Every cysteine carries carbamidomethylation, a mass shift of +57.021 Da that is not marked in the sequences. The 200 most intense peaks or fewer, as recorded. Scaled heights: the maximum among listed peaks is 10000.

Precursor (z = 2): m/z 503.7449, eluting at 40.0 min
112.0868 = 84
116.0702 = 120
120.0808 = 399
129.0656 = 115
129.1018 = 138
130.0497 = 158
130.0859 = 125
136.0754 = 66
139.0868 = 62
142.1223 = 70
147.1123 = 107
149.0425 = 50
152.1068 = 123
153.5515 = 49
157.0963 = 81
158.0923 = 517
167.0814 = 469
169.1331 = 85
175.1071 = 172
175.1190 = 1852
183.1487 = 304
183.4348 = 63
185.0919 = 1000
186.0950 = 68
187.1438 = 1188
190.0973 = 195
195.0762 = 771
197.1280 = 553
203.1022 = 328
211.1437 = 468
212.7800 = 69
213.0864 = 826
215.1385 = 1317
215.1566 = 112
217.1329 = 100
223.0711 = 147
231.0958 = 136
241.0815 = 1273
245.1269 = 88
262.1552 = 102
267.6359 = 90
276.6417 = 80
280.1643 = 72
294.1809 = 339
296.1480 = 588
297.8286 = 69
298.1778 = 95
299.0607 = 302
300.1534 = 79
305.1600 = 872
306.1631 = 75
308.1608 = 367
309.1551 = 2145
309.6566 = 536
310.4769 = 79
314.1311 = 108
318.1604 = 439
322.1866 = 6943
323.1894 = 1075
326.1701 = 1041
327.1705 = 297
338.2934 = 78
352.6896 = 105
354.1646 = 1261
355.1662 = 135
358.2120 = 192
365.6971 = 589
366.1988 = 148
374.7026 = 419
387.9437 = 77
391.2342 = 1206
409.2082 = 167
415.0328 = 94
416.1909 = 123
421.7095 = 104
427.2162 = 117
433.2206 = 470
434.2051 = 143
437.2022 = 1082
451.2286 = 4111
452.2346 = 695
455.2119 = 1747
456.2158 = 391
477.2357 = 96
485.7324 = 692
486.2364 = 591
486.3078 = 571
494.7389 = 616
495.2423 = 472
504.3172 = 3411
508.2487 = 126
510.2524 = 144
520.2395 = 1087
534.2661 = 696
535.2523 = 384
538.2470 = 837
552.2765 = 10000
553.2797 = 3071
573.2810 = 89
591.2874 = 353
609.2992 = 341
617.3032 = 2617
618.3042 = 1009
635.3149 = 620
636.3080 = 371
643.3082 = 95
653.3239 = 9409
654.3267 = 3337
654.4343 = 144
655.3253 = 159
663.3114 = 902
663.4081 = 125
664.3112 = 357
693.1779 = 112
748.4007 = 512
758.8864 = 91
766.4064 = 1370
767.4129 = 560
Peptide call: [Gln->pyro-Glu]-QELTTEFR, confident, 99%
Modified residues: cyclisation to pyroglutamate on the N-terminus
Chemical formula: C44H67N11O16
Precursor error: -1.5 ppm
Explained intensity: 72%
Precursor neutral mass: 1005.475 Da
Peak annotations:
| m/z | ion |
|---|---|
| 552.2765 | y4 |
| 653.3239 | y5 |
| 322.1866 | y2 |
| 451.2286 | y3 |
| 654.3267 | y5 isotope |
| 553.2797 | y4 isotope |
| 175.1190 | y1 |
| 455.2119 | b4 |
| 766.4064 | y6 |
| 215.1385 | int. LT |
| 241.0815 | b2 |
| 354.1646 | b3 |
| 187.1438 | int. LT-CO |
| 437.2022 | b4-H2O |
| 323.1894 | y2 isotope |
| 326.1701 | a3 |
| 185.0919 | int. TT-H2O |
| 305.1600 | y2-NH3 |
| 538.2470 | b5-H2O |
| 213.0864 | a2 |
| 534.2661 | y4-H2O |
| 452.2346 | y3 isotope |
| 635.3149 | y5-H2O |
| 494.7389 | parent-H2O++ |
| 767.4129 | y6 isotope |
| 197.1280 | int. LT-H2O |
| 158.0923 | y1-NH3 |
| 748.4007 | y6-H2O |
| 495.2423 | parent-H2O++ isotope |
| 433.2206 | y3-H2O |
| 318.1604 | y5-H2O++ |
| 374.7026 | y6-H2O++ |
| 120.0808 | F immonium |
| 456.2158 | b4 isotope |
| 535.2523 | y4-NH3 |
| 203.1022 | int. TT |
| 327.1705 | a3 isotope |
| 175.1071 | int. TT-CO |
| 655.3253 | y5 2nd isotope |
| 223.0711 | b2-H2O |
| 434.2051 | y3-NH3 |
| 231.0958 | int. TE |
| 355.1662 | b3 isotope |
| 427.2162 | a4 |
| 267.6359 | y4-H2O++ |
| 112.0868 | R-NH3 immonium |
| 276.6417 | y4++ |
| 306.1631 | y2-NH3 isotope |
| 186.0950 | int. TT-H2O isotope |

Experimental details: Material from Homo sapiens was analysed. The proteins underwent trypsin digestion. The method of fragmentation was HCD.